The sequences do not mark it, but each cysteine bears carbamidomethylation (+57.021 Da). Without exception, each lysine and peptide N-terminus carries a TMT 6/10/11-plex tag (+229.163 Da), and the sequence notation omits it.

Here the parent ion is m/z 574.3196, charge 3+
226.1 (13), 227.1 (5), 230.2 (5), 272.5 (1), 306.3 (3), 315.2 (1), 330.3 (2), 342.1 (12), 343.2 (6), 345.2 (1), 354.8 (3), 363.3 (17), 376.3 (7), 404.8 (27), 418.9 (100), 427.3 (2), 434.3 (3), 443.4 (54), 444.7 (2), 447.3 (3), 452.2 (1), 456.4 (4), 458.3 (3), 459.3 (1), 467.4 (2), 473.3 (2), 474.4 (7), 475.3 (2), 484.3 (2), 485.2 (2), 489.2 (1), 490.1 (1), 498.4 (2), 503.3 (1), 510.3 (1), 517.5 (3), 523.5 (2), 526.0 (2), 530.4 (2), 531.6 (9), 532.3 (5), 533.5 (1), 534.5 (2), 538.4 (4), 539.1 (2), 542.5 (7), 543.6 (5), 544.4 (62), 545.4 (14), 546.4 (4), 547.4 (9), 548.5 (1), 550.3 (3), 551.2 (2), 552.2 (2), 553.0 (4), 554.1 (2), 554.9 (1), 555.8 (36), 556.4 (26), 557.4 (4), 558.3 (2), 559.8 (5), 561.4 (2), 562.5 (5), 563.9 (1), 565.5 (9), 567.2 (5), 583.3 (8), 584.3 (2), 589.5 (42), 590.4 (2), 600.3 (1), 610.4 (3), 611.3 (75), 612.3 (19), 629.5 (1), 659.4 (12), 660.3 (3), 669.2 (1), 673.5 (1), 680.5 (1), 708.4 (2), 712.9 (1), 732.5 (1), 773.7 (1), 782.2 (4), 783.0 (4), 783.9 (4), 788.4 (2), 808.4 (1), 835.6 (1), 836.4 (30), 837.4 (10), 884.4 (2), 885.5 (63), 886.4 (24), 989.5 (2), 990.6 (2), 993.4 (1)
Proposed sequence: LMHPQPEDPAK (99%)
Elemental formula: C71[13C]8H127N17[15N]2O21S; Calculated mass: 1719.9384 Da; Precursor mass error: -0.8 ppm; Share of listed intensity explained: 67%; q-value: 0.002; Protein match: S-arrestin (Sag, P20443); Location: 356-366; Organism: Mus musculus; Neutral mass: 1719.937 Da; Stretches of unproven order: L1-M2, P4-Q5
Identified fragments: 376.3 -> y1+, 418.9 -> b5++, 443.4 -> y6++, 447.3 -> y2+, 474.4 -> b2+, 475.3 -> b2+ isotope, 531.6 -> b7++, 544.4 -> y3+, 545.4 -> y3+ isotope, 555.8 -> y8++, 583.3 -> a3+, 589.5 -> b8++, 611.3 -> b3+, 612.3 -> b3+ isotope, 659.4 -> y4+, 660.3 -> y4+ isotope, 788.4 -> y5+, 836.4 -> b5+, 837.4 -> b5+ isotope, 885.5 -> y6+, 886.4 -> y6+ isotope

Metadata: The sample under study is from Mus musculus. The study tests whether alternative complement pathway factor B (Cfb) is needed for sub-RPE deposit formation in Efemp1 R345W knock-in mice, a model with features of age-related macular degeneration. Eye proteomes from aged mice of different genotypes were compared by TMT11 multiplexed quantitative proteomics. All runs are fractions of one pooled labelled sample. Proteins were cut into peptides with trypsin. Note that the data were acquired on Orbitrap Fusion Lumos with CID fragmentation. Low-resolution MS/MS; allow 0.5 m/z on fragment masses.